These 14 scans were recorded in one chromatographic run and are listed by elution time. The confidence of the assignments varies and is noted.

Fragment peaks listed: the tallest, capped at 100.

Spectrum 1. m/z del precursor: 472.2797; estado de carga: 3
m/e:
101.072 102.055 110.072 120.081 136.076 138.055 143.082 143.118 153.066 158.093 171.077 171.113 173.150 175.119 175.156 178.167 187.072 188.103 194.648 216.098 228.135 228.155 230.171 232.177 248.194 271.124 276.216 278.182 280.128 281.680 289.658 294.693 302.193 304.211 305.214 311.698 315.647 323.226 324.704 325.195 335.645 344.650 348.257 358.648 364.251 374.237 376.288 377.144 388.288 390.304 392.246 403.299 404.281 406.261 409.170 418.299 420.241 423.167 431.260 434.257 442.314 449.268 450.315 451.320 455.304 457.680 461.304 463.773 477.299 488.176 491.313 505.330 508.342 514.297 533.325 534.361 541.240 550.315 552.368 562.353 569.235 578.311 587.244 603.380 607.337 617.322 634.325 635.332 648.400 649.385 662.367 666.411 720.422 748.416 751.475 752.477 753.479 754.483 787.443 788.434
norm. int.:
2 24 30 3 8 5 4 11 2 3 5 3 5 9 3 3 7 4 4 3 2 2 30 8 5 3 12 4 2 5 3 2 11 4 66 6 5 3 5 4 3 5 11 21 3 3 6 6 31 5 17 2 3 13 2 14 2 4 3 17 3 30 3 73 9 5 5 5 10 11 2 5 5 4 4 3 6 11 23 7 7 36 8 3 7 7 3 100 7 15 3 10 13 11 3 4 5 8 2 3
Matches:
  [TMTpro]-SGEGLNTK[TMTpro] via the M+1 peak (99%)
Chemical formula: C48[13C]14H106N12[15N]4O20
Intensity explained: 48%
Matched peaks: b4 = 635.332, y1 = 451.320, whole tag = 305.214, b3 = 578.311, b2 = 449.268, immonium E = 102.055, y2 = 552.368, b1 = 392.246, y3-NH3 = 649.385, a5 = 720.422, b5 = 748.416, a3 = 550.315, y3 = 666.411, y3-H2O = 648.400, a4 = 607.337, b4-H2O = 617.322, y3-H2O^2 = 324.704, y3-NH3^2 = 325.195, y2-H2O = 534.361, b2-H2O = 431.260, a1 = 364.251

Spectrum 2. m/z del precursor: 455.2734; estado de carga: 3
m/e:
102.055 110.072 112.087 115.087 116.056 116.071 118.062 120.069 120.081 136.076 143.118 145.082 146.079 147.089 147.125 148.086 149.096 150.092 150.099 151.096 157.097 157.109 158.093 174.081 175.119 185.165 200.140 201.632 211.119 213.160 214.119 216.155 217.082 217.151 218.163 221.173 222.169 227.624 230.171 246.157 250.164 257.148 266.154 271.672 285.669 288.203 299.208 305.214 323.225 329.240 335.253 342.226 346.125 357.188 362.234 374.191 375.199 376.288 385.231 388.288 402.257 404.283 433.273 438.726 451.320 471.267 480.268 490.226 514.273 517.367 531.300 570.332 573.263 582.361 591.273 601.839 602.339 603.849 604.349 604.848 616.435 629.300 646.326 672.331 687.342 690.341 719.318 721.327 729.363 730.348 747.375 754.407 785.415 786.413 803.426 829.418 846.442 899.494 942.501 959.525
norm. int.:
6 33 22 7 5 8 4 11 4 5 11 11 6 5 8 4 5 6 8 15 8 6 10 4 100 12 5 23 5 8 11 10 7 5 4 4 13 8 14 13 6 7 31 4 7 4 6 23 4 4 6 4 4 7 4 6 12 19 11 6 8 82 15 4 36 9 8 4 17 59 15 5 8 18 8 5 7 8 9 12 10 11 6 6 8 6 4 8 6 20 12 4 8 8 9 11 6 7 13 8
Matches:
  [TMTpro]-VLVTDEARR via the M+1 peak (99%)
Chemical formula: C52[13C]7H104N16[15N]2O18
Intensity explained: 52%
Matched peaks: y1 = 175.119, b1 = 404.283, b2 = 517.367, y4^2 = 266.154, y3^2 = 201.632, whole tag = 305.214, immonium R-NH3 = 112.087, y6-NH3 = 730.348, a1 = 376.288, y4-NH3 = 514.273, y4 = 531.300, y8-NH3 = 942.501, y6 = 747.375, LV-CO internal = 185.165, y5-NH3 = 629.300, y7-NH3 = 829.418, y3-NH3 = 385.231, y1-NH3 = 158.093, b3 = 616.435, y8^2 = 480.268, y3 = 402.257, y8 = 959.525, LV internal = 213.160, y4-H2O^2 = 257.148, EAR internal = 357.188, TD internal = 217.082, immonium E = 102.055, y1-H2O = 157.109, y7 = 846.442, y6^2 = 374.191, y6-H2O = 729.363, y5 = 646.326, TDE internal = 346.125

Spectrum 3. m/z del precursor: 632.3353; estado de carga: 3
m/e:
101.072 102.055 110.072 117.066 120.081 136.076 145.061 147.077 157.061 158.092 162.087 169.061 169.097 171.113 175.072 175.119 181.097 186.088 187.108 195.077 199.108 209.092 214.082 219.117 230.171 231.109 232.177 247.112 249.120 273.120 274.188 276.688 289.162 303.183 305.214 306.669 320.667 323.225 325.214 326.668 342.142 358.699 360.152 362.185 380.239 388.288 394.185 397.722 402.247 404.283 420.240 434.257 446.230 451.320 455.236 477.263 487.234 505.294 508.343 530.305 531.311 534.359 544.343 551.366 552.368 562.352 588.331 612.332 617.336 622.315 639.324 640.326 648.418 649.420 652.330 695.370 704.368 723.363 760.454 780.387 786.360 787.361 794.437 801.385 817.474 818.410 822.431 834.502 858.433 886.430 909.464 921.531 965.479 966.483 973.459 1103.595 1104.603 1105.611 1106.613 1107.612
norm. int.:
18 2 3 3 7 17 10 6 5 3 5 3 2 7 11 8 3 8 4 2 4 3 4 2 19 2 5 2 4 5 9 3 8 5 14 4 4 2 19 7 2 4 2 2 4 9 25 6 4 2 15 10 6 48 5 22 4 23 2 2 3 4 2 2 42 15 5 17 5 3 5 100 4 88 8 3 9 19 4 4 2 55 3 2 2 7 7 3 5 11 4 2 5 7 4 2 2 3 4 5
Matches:
  [TMTpro]-DGYM[Oxidation]VSSGQPTK[TMTpro] via the M+1 peak (99%)
Chemical formula: C69[13C]14H134N16[15N]4O27S
Intensity explained: 66%
Matched peaks: b3 = 640.326, y3 = 649.420, b4 = 787.361, y1 = 451.320, y2 = 552.368, b2 = 477.263, y3^2 = 325.214, b4-CH4SO = 723.363, immonium Q = 101.072, immonium Y = 136.076, a3 = 612.332, b1 = 420.240, whole tag = 305.214, SS internal = 175.072, b5 = 886.430, SG internal = 145.061, GQ internal = 186.088, PT-CO internal = 171.113, b5-CH4SO = 822.431, SS-CO internal = 147.077, SS-H2O internal = 157.061, SGQ internal = 273.120, a5 = 858.433, y2-H2O = 534.359, VS internal = 187.108, PT internal = 199.108, y4-NH3 = 760.454, b6 = 973.459, y4-H2O^2 = 380.239, b6-CH4SO = 909.464, GQ-CO internal = 158.092, PT-H2O internal = 181.097, SG-CO internal = 117.066, y2^2 = 276.688, b3-H2O = 622.315, y5 = 834.502, M[Oxidation]V internal = 247.112, SSGQ internal = 360.152, M[Oxidation]V-CO internal = 219.117, VS-H2O internal = 169.097, y5-NH3 = 817.474, y6 = 921.531

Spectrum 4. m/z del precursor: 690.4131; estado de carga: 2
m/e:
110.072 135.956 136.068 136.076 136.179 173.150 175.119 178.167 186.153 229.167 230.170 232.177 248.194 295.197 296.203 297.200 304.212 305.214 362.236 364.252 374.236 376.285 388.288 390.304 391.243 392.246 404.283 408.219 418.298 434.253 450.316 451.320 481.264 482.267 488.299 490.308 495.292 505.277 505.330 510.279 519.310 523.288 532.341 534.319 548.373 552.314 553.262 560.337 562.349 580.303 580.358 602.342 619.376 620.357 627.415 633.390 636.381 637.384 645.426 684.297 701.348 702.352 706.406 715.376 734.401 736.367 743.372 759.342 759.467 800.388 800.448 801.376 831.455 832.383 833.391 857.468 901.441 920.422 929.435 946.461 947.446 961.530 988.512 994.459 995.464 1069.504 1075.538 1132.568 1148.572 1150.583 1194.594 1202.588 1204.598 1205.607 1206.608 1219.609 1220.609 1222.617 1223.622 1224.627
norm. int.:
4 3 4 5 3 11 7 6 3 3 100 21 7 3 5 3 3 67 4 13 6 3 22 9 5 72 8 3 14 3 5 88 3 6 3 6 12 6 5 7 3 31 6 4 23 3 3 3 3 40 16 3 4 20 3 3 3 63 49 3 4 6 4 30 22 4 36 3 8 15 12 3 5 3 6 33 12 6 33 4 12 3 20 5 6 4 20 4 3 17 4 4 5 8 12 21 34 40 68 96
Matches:
  [TMTpro]-LSDNPPK[TMTpro] via the M+1 peak (99%)
Chemical formula: C49[13C]14H105N11[15N]4O18
Intensity explained: 24%
Matched peaks: y1 = 451.320, whole tag = 305.214, y3 = 645.426, y5-NH3 = 857.468, y2 = 548.373, b4 = 734.401, b3 = 620.357, b1 = 418.298, a1 = 390.304, y4 = 759.467, b2 = 505.330, b5 = 831.455, a4 = 706.406, y6^2 = 481.264, y3-H2O = 627.415, y6 = 961.530, b3-H2O = 602.342

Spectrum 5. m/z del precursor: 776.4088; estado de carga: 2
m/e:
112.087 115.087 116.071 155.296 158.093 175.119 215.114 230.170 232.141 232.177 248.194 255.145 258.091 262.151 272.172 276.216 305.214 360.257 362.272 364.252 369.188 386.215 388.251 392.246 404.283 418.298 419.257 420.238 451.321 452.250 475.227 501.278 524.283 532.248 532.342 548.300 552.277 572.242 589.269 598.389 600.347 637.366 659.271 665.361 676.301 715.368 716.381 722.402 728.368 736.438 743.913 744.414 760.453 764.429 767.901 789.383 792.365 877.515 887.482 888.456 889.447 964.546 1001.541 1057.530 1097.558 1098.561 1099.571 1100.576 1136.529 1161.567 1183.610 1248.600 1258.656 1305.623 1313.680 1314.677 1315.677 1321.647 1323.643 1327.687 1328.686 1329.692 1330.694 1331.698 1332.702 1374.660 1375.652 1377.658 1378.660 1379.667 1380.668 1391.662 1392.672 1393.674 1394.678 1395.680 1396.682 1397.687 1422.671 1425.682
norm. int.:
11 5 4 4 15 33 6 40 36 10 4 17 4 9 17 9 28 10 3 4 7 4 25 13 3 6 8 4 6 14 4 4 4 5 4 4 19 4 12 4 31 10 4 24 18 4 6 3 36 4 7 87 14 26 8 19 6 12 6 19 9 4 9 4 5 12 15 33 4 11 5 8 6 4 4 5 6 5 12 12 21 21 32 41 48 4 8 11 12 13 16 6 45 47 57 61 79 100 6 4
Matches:
  [TMTpro]-M[Oxidation]PISSDLTNPR via the M+1 peak (85%)
  other (15%)
Chemical formula: C59[13C]7H112N16[15N]2O22S
Intensity explained: 21%
Matched peaks: precursor-CH4SO^2 isotope = 744.414, y1 = 175.119, y10 isotope = 1100.576, y5 = 600.347, whole tag = 305.214, y2-NH3 = 255.145, y2 = 272.172, y10 = 1099.571, y1-NH3 = 158.093, b1 = 452.250, immonium R-NH3 = 112.087, y3-NH3 = 369.188, precursor-CH4SO^2 = 743.913, b6-CH4SO = 887.482, y6 = 715.368, y3 = 386.215, b3-CH4SO = 598.389

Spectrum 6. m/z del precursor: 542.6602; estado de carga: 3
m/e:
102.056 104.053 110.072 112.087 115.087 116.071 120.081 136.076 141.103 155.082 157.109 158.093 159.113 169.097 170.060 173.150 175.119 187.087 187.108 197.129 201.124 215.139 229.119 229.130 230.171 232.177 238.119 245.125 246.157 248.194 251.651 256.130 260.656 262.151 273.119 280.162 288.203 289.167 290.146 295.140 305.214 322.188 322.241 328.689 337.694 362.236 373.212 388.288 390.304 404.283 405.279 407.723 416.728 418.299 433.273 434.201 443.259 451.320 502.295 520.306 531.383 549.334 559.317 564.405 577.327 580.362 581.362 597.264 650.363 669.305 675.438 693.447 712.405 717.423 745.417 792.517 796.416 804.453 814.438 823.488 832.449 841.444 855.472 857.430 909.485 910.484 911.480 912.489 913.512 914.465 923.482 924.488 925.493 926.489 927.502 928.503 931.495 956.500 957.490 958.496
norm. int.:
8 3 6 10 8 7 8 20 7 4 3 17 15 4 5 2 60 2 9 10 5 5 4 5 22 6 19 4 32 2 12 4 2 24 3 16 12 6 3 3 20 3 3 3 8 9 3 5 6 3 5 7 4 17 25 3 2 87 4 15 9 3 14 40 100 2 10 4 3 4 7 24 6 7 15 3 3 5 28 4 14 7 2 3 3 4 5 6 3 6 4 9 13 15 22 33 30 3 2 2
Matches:
  [TMTpro]-QSGPASVEIK[TMTpro] via the M+2 peak (99%)
Chemical formula: C59[13C]14H124N14[15N]4O22
Intensity explained: 41%
Matched peaks: b3 = 577.327, y1 = 451.320, y2 = 564.405, b6-H2O = 814.438, b1 = 433.273, y3 = 693.447, whole tag = 305.214, PAS-H2O internal = 238.119, b2 = 520.306, b5 = 745.417, b6 = 832.449, b3-H2O = 559.317, immonium E = 102.056, a5 = 717.423, y3-H2O = 675.438, a1 = 405.279, a6 = 804.453, b2-H2O = 502.295, PAS internal = 256.130, a3 = 549.334, b7-H2O = 913.512, y4 = 792.517

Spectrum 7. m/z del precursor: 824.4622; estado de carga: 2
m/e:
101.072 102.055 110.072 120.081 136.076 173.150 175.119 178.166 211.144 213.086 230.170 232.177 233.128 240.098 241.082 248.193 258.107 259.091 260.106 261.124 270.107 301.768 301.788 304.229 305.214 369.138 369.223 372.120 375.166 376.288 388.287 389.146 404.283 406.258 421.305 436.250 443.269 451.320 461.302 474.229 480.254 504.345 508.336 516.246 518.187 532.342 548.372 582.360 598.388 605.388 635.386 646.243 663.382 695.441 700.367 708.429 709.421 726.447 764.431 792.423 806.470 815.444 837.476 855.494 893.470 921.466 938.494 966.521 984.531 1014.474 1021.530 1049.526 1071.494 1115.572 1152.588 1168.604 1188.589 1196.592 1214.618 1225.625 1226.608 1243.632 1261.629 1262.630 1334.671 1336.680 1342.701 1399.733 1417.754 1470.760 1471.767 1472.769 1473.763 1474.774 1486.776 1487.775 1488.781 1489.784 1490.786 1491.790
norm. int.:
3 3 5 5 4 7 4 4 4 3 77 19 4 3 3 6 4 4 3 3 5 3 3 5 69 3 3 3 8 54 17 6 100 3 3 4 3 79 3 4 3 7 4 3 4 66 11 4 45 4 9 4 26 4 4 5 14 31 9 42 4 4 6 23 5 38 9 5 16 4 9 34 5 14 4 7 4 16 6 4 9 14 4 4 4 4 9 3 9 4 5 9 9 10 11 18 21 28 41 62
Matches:
  [TMTpro]-VQMEEQFK[TMTpro] via the M+1 peak (99%)
Chemical formula: C61[13C]14H121N13[15N]4O21S
Intensity explained: 59%
Matched peaks: b1 = 404.283, y1 = 451.320, whole tag = 305.214, b2 = 532.342, a1 = 376.288, y2 = 598.388, b4 = 792.423, b5 = 921.466, b6 = 1049.526, y3 = 726.447, b3 = 663.382, y4 = 855.494, y5 = 984.531, b7 = 1196.592, y7 = 1243.632, y3-NH3 = 709.421, y6 = 1115.572, y7-NH3 = 1226.608, a4 = 764.431, a3 = 635.386, a6 = 1021.530, a2 = 504.345, a7 = 1168.604, QME internal = 389.146, y4-H2O = 837.476, a5 = 893.470, y5-H2O = 966.521, immonium F = 120.081, y7-H2O = 1225.625, precursor-NH3^2 = 815.444, EQ internal = 258.107, EE internal = 259.091, QM internal = 260.106, immonium E = 102.055, EE-H2O internal = 241.082, immonium Q = 101.072, EQ-H2O internal = 240.098

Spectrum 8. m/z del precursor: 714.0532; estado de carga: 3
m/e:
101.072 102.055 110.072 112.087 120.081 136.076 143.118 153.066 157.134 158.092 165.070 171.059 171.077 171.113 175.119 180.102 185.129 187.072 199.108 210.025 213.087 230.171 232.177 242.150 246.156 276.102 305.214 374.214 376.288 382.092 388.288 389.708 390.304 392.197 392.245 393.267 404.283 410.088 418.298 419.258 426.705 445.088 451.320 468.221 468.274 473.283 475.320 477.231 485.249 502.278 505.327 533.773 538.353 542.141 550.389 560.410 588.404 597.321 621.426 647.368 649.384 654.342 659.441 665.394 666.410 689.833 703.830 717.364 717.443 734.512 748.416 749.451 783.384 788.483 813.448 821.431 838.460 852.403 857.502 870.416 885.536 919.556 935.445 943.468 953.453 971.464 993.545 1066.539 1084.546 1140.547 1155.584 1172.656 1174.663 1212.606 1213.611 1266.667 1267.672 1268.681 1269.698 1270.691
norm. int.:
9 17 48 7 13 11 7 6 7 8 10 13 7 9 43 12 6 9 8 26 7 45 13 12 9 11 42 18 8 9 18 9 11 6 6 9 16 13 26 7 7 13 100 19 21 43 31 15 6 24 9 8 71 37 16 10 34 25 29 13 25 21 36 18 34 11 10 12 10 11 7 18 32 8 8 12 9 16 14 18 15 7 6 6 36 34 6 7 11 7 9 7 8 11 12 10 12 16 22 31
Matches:
  [TMTpro]-YEGESTLAGLM[Oxidation]QSK[TMTpro] via the M+2 peak (99%)
Chemical formula: C80[13C]14H154N18[15N]4O31S
Intensity explained: 36%
Matched peaks: y1 = 451.320, y2 = 538.353, whole tag = 305.214, b6-H2O = 953.453, b6 = 971.464, y3 = 666.410, b4 = 783.384, y3-NH3 = 649.384, b2 = 597.321, b3 = 654.342, b1 = 468.274, y4-CH4SO = 749.451, b5 = 870.416, immonium E = 102.055, b5-H2O = 852.403, LAG internal = 242.150, b9 isotope = 1213.611, b9 = 1212.606, immonium Y = 136.076, b7 = 1084.546, immonium Q = 101.072, b8 = 1155.584, y4 = 813.448, y6-CH4SO = 919.556, b7-H2O = 1066.539, a6 = 943.468

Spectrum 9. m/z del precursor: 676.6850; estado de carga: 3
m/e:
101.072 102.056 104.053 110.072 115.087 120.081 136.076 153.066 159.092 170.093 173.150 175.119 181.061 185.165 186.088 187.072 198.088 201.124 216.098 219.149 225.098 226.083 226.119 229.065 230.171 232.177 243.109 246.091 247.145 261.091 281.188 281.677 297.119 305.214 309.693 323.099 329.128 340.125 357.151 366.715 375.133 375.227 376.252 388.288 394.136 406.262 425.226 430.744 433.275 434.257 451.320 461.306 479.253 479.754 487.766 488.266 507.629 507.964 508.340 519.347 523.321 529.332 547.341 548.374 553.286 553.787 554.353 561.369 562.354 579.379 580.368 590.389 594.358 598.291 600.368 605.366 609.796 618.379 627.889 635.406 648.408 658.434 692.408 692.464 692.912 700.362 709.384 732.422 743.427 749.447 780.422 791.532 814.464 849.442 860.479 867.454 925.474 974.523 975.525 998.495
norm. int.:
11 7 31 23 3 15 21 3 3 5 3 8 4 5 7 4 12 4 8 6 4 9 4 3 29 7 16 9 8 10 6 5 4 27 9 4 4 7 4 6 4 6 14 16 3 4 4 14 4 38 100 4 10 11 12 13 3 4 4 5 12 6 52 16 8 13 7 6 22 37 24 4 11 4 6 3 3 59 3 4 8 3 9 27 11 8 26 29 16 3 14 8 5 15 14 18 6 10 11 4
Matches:
  [TMTpro]-AFADASMNTAYEK[TMTpro] via the M+1 peak (95%)
Chemical formula: C77[13C]14H141N17[15N]4O28S
Intensity explained: 33%
Matched peaks: y1 = 451.320, immonium M = 104.053, whole tag = 305.214, b4 = 709.384, y2 = 580.368, y2-H2O = 562.354, immonium Y = 136.076, b6 = 867.454, y3 = 743.427, immonium F = 120.081, b6-H2O = 849.442, b1 = 376.252, b5 = 780.422, b2 = 523.321, b3 = 594.358, immonium E = 102.056, y4 = 814.464, y2-H2O^2 = 281.677, b7 = 998.495

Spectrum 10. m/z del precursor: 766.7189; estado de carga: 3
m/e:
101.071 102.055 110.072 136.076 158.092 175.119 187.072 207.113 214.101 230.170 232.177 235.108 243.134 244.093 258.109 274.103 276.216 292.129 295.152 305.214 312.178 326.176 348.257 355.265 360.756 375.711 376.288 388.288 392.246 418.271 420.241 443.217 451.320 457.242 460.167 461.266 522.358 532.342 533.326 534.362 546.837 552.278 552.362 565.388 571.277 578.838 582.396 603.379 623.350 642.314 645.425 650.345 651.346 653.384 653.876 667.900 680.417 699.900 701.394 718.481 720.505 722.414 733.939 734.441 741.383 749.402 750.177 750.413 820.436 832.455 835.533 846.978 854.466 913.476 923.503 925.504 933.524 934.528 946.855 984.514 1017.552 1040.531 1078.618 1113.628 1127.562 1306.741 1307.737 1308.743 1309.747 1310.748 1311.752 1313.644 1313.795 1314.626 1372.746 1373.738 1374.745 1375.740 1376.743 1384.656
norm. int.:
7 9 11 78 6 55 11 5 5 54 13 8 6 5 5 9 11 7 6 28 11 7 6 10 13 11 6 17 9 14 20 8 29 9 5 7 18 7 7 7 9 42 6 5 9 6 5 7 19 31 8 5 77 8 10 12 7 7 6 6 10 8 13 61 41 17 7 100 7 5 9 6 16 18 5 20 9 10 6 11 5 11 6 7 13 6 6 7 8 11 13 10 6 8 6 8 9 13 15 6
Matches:
  [TMTpro]-SC[Carbamidomethyl]VVYAGESDAIVAQMHR via the M+1 peak (99%)
Chemical formula: C91[13C]7H158N26[15N]2O31S2
Intensity explained: 49%
Matched peaks: b4 = 750.413, immonium Y = 136.076, b3 = 651.346, y1 = 175.119, b2 = 552.278, y6 = 741.383, y5 = 642.314, whole tag = 305.214, y8 = 925.504, a3 = 623.350, b5 = 913.476, y7 = 854.466, y10 = 1127.562, immonium H = 110.072, y2 = 312.178, b6 = 984.514, GE internal = 187.072, y9 = 1040.531, immonium E = 102.055, b1 = 392.246, GES internal = 274.103, y4 = 571.277, y3 = 443.217, YA internal = 235.108, YAG internal = 292.129, immonium Q = 101.071, y13 = 1384.656, y2-NH3 = 295.152, y1-NH3 = 158.092, YA-CO internal = 207.113, AGE internal = 258.109

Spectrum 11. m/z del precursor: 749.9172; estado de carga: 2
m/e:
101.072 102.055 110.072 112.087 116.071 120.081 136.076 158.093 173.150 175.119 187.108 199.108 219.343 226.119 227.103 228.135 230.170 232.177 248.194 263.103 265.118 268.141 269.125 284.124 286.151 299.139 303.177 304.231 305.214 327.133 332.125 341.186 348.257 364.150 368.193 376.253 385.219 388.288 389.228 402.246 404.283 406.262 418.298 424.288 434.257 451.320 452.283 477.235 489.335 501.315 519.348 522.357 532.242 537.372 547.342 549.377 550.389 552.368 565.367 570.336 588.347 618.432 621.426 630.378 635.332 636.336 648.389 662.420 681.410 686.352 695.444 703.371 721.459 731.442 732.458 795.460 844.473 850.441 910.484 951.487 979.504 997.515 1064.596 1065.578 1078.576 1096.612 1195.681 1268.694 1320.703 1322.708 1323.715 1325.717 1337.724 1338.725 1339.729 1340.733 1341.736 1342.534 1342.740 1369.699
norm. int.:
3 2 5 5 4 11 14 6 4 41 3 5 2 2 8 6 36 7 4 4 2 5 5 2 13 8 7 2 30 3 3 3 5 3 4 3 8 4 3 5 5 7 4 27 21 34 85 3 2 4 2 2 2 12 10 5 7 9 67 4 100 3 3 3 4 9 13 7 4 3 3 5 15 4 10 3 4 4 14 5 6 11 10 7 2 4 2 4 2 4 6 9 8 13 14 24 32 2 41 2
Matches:
  [TMTpro]-ELTFDSVVQR via the M+1 peak (99%)
Chemical formula: C60[13C]7H109N15[15N]2O21
Intensity explained: 35%
Matched peaks: y5 = 588.347, y1 = 175.119, whole tag = 305.214, b1 = 434.257, b5 = 910.484, y2-NH3 = 286.151, b3 = 648.389, immonium F = 120.081, b6 = 997.515, b2 = 547.342, y3-NH3 = 385.219, y2 = 303.177, a1 = 406.262, y1-NH3 = 158.093, b9 = 1323.715, b6-H2O = 979.504, immonium R-NH3 = 112.087, y3 = 402.246, y8 = 951.487, y6 = 703.371, y7 = 850.441, y4 = 501.315, y5-H2O = 570.336, b4 = 795.460, immonium Q = 101.072, b3-H2O = 630.378, LTFD internal = 477.235, TFD internal = 364.150, y6-NH3 = 686.352, immonium E = 102.055, a2 = 519.348, b7-H2O = 1078.576

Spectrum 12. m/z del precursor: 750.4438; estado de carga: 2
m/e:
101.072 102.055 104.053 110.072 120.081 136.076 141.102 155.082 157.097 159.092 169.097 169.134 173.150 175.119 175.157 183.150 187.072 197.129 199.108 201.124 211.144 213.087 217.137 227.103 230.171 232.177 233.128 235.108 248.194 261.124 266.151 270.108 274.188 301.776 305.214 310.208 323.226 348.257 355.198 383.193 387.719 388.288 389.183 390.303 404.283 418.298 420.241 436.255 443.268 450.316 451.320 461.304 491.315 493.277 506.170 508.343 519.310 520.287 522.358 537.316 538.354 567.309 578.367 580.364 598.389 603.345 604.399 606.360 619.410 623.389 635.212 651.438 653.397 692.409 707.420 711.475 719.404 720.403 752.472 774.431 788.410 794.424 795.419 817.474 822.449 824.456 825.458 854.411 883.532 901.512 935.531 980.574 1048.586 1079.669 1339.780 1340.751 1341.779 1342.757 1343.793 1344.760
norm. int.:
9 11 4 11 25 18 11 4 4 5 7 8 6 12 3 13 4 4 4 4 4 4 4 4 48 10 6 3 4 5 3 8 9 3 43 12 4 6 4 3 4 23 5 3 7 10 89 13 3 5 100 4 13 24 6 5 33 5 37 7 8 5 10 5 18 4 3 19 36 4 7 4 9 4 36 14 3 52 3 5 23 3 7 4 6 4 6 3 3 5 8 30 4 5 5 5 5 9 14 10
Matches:
  [TMTpro]-DVPGDIFK[TMTpro] via the M+1 peak (98%)
Chemical formula: C57[13C]14H113N11[15N]4O19
Intensity explained: 34%
Matched peaks: y1 = 451.320, b1 = 420.241, whole tag = 305.214, b2 = 519.310, y6 = 980.574, immonium F = 120.081, b5 = 788.410, y2 = 598.389, y3 = 711.475, a2 = 491.315, PGD internal = 270.108, PGDI internal = 383.193

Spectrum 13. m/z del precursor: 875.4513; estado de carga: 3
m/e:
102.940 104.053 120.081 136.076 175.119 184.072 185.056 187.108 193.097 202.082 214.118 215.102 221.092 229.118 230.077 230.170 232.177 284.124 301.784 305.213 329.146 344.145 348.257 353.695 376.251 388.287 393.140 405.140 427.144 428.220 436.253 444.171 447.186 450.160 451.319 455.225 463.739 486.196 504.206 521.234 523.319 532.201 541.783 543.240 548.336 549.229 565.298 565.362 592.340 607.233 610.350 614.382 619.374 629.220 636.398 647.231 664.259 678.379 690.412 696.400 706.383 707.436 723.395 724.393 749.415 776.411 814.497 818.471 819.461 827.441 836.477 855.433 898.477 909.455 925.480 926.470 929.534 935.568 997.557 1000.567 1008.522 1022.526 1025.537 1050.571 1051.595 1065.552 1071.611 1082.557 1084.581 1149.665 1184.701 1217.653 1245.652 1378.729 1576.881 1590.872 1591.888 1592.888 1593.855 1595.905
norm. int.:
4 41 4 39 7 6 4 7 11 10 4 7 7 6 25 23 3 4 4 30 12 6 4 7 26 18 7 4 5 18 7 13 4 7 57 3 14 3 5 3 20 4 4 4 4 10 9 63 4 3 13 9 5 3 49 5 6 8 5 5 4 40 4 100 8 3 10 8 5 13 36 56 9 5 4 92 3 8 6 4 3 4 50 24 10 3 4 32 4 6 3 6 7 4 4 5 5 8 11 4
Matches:
  [TMTpro]-AFSNMAVGYN[Deamidated]NVDVEAANK[TMTpro] via the M+1 peak (45%)
  [TMTpro]-AFSNMAVGYNN[Deamidated]VDVEAANK[TMTpro] via the M+1 peak (35%)
  other (20%)
Matched peaks (first sequence): b4 = 724.393, b6 = 926.470, y2 = 565.362, y1 = 451.319, b5 = 855.433, b7 = 1025.537, y3 = 636.398, immonium M = 104.053, y4 = 707.436, immonium Y = 136.076, y5 = 836.477, b8 = 1082.557, whole tag = 305.213, b1 = 376.251, N[Deamidated]N internal = 230.077, y7 = 1050.571, b2 = 523.319, N[Deamidated]NVD internal = 444.171, b3 = 610.350, a5 = 827.441, N[Deamidated]NV internal = 329.146, GY-CO internal = 193.097, SN internal = 202.082, a6 = 898.477, y5-H2O = 818.471, YN[Deamidated]N internal = 393.140, VD-CO internal = 187.108, VD internal = 215.102, GYN[Deamidated]N internal = 450.160, GY internal = 221.092, VE internal = 229.118, SN-H2O internal = 184.072, DVE internal = 344.145, a4 = 696.400, y3-NH3 = 619.374, y4-NH3 = 690.412, a1 = 348.257, NV internal = 214.118, y2-NH3 = 548.336, immonium F = 120.081, b4-H2O = 706.383, b3-H2O = 592.340

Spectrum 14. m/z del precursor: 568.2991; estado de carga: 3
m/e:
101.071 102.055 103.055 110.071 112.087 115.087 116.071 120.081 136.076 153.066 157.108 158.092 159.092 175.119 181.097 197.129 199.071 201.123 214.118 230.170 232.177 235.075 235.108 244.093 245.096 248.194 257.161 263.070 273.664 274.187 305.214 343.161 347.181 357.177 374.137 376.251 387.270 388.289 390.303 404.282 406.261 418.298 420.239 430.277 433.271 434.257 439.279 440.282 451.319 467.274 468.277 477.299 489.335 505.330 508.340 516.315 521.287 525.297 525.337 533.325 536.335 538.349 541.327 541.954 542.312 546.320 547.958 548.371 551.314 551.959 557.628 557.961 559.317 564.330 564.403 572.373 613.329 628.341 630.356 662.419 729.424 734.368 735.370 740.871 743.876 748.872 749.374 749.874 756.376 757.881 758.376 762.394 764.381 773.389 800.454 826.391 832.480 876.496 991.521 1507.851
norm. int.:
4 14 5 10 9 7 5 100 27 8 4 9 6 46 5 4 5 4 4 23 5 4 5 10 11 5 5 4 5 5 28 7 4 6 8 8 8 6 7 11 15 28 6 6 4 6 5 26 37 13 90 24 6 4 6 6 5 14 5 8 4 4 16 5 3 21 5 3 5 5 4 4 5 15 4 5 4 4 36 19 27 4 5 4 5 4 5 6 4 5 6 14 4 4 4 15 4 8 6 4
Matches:
  [TMTpro]-TASM[Oxidation]DFVNELVR via the M+1 peak (99%)
Chemical formula: C67[13C]7H121N17[15N]2O24S
Intensity explained: 41%
Matched peaks: immonium F = 120.081, y1 = 175.119, y5 = 630.356, whole tag = 305.214, y6 = 729.424, b2 = 477.299, b3-H2O = 546.320, b5 = 826.391, b1 = 406.261, b3 = 564.330, b5-CH4SO = 762.394, immonium E = 102.055, immonium R-NH3 = 112.087, y1-NH3 = 158.092, y3 = 387.270, y7 = 876.496, VNE internal = 343.161, y8 = 991.521, NEL internal = 357.177, y4 = 516.315, y2-NH3 = 257.161, y2 = 274.187, a3 = 536.335, y1-H2O = 157.108, y5-NH3 = 613.329

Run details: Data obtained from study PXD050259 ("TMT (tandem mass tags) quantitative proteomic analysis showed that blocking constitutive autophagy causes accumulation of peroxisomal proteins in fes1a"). The sample derives from Arabidopsis thaliana. Sample details: material: seedlings; medium: MS solid medium. Proteins were cut into peptides with trypsin. Acquisition: HCD on Q Exactive HF.